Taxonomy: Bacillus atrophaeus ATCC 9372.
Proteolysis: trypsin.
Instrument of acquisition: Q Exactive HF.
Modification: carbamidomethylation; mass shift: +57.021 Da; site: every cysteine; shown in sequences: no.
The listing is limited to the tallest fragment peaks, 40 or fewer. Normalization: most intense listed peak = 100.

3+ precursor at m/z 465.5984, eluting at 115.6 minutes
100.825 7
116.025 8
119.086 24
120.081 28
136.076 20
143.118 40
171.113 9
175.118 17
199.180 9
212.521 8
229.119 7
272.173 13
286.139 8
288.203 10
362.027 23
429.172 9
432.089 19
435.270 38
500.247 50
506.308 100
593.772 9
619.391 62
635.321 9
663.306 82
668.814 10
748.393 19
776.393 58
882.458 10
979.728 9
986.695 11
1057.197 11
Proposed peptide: DRLDYLLAFIR
Chance of being right: 99%
Chemical formula: C65H103N17O17
Matched intensity: 67%
Backbone bonds with an ion: 7 of 10
Protein: Glutaminase (glsA, A0ABM5LVY8)
Protein's organism: Bacillus atrophaeus
Fragment matches:
175.118 y1
288.203 y2
435.270 y3
506.308 y4
619.391 y5
500.247 b4
663.306 b5
776.393 b6
748.393 a6
229.119 int. LD
120.081 Imm-F
136.076 Imm-Y